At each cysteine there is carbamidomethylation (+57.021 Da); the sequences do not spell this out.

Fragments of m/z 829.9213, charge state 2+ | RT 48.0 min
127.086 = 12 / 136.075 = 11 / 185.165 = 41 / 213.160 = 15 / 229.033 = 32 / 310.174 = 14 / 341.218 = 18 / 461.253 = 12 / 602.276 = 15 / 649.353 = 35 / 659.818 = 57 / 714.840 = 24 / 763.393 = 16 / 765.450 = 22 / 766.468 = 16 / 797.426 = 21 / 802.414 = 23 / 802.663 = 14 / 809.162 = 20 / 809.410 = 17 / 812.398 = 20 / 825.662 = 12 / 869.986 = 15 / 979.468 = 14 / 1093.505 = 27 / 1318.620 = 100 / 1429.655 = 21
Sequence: VIQPQNESNPELYK, confident, 99%
Modifications: none; Chemical formula: C73H115N19O25; Monoisotopic mass: 1657.8312 Da; Precursor mass error: -1.9 ppm; Bonds covered: 8 of 13; Organism: Homo sapiens; Neutral mass: 1657.828 Da; Termini: one end was not made by the enzyme; Residues whose order the peaks leave open: V1-I2, P4-Q5, P10-L12, Y13-K14
Labelled peaks: 310.174 (y2+) | 649.353 (y5+) | 763.393 (y6+) | 979.468 (y8+) | 1093.505 (y9+) | 1318.620 (y11+) | 659.818 (y11++) | 213.160 (b2+) | 341.218 (b3+) | 809.410 (b7+) | 602.276 (y10-H2O++) | 1429.655 (y12-NH3+) | 714.840 (y12-H2O++) | 185.165 (a2+) | 136.075 (Y immonium)

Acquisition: The biological source of the sample is Homo sapiens. Sample details: material: frontal cortex; clinical group: Alzheimer's disease. The digesting enzyme was trypsin. The instrument in this experiment was Orbitrap Eclipse; ions were fragmented by HCD.